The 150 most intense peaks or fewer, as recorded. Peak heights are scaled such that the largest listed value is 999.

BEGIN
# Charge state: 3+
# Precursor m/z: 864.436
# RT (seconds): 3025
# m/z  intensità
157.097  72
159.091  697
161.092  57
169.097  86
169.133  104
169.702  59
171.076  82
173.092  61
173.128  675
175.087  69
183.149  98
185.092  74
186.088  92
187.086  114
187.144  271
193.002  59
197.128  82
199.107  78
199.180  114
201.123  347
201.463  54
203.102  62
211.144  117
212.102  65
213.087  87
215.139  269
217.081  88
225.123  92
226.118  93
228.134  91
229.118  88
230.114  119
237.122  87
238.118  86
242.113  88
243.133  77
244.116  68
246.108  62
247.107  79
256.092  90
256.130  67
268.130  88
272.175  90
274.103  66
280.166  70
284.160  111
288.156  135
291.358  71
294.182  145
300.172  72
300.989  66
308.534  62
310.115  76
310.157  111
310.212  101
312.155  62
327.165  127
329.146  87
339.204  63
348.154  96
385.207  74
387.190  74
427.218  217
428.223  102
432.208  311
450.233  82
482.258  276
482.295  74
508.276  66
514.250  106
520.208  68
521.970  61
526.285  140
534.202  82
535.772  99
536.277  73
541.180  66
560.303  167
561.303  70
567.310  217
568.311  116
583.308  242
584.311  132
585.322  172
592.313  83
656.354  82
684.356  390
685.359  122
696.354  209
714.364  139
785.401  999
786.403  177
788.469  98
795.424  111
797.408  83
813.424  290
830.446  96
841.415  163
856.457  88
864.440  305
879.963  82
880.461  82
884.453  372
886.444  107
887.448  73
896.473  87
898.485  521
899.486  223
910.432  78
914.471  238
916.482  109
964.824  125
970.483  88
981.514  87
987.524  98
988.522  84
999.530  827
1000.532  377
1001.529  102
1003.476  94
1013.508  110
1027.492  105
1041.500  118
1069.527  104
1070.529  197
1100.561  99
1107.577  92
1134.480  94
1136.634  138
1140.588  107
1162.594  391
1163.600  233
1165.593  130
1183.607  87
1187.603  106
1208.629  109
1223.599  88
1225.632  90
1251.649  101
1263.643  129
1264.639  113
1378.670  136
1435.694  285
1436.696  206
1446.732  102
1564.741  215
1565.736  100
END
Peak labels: y2 +FK (294.182), y4 +ST (482.258), y5 +T (583.308), y6 +T (684.356), y7 +T (785.401), y8 +L (898.485), y9 +T (999.530), y10 +Y (1162.594), y11 +T (1263.643), y12 +D (1378.670), y13 +G (1435.694), y14 +E (1564.741), b2 +SL (201.123), b3 +S (288.156), b4 +P (385.207), b6 +TV (585.322), b7 +E (714.364), b8 +V (813.424), b9 +T (914.471), y9-H2O (981.514), b6-H2O (567.310), b7-H2O (696.354), b8-H2O (795.424), b9-H2O (896.473), a2 (173.128), precursor³⁺ (864.440), int(SP-CO) (157.097), int(SP) (185.092), int(TL-CO) (187.144), int(TL-H2O) (197.128), int(PT) (199.107), int(TT) (203.102), int(TL) (215.139), int(DT) (217.081), int(LE-H2O) (225.123), int(VE) (229.118), int(LE) (243.133), int(GDT-H2O) (256.092), int(GDT) (274.103), int(PTVE) (427.218), int(PTVEV) (526.285), int(PTVE) 13C (428.223), b6-H2O 13C (568.311), y5 13C (584.311), y6 13C (685.359), y7 13C (786.403), y8 13C (899.486), y9 13C (1000.532), y9 13C2 (1001.529), y10 13C (1163.600), y11 13C (1264.639), y13 13C (1436.696), y14 13C (1565.736)
Top candidate: SLSPTVEVTLEGDTYTLTTTSTFK
ID confidence: 99%
Other candidates: none close
Modifications: none
Elemental formula: C114H183N25O43
Monoisotopic mass: 2590.2902 Da
Cleavages seen: 19 of 23
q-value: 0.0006
Protein match: Fatty acid-binding protein, muscle (fabp, Q8INK3)

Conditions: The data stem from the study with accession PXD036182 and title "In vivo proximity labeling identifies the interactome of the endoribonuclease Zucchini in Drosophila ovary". Material from Drosophila melanogaster was analysed. Conditions of this sample: material: ovary; extract: streptavidin-enriched biotinylated peptides. Digestion: trypsin. Instrument used: Orbitrap Eclipse. Fragmentation used: HCD.